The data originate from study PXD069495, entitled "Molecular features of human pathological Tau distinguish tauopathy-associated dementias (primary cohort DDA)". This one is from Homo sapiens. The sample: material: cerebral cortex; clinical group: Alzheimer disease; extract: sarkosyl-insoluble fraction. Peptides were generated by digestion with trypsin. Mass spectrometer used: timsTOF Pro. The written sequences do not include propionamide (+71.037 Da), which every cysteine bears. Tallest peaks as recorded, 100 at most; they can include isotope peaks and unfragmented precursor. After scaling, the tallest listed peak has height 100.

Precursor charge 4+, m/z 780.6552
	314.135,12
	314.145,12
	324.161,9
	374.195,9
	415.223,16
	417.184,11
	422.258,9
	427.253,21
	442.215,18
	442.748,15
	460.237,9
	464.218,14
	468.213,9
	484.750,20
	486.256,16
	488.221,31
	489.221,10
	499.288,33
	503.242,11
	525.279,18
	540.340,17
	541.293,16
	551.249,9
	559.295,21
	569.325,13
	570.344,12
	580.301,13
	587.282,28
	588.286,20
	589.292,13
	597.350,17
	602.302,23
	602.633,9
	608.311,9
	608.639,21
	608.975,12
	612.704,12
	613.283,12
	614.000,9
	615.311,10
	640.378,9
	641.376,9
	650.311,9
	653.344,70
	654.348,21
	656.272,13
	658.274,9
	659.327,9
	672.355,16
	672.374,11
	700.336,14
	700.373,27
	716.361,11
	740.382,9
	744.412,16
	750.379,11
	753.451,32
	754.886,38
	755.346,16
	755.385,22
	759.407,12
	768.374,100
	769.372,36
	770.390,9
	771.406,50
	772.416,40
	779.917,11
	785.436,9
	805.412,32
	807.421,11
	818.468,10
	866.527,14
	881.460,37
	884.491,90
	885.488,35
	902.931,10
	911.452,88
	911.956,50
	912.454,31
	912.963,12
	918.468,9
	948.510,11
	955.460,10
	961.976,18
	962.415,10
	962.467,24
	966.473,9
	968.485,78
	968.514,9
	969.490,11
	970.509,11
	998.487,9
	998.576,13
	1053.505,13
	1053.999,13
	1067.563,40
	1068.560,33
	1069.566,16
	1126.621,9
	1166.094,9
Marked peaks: 653.344 y6 | 768.374 y7 | 881.460 y8 | 968.485 y9 | 484.750 y9^2+ | 1067.563 y10 | 754.886 y14^2+ | 805.412 y15^2+ | 911.452 y17^2+ | 961.976 y18^2+ | 807.421 y23^3+ | 417.184 b4 | 488.221 b5 | 587.282 b6 | 700.373 b7 | 771.406 b8 | 884.491 b9 | 1126.621 b11 | 525.279 y10-H2O^2+ | 902.931 y17-NH3^2+ | 1053.505 y20-NH3^2+ | 1166.094 y22-H2O^2+ | 559.295 a6 | 672.374 a7 | 314.135 internal TPD | 427.253 internal ALLE | 442.215 internal PACV | 656.272 internal PDTPAC | 489.221 b5 iso1 | 588.286 b6 iso1 | 589.292 b6 iso2 | 654.348 y6 iso1 | 755.385 y14^2+ iso1 | 769.372 y7 iso1 | 772.416 b8 iso1 | 885.488 b9 iso1 | 911.956 y17^2+ iso1 | 912.454 y17^2+ iso2 | 912.963 y17^2+ iso3 | 969.490 y9 iso1 | 1053.999 y20-NH3^2+ iso1 | 1068.560 y10 iso1 | 1069.566 y10 iso2
Sequence: MGVEAVIALLEATPDTPACVVSLN(deam)GNHAVR
ID confidence: almost certain
PTMs: deamidation on N24
Calculated monoisotopic mass: 3118.5791 Da
Matched intensity: 64%
Backbone bonds with an ion: 16 of 29
Protein's organism: Homo sapiens
Order not shown by the fragments: M1-E4, L10-E11, P14-D15, P17-V20, G25-R30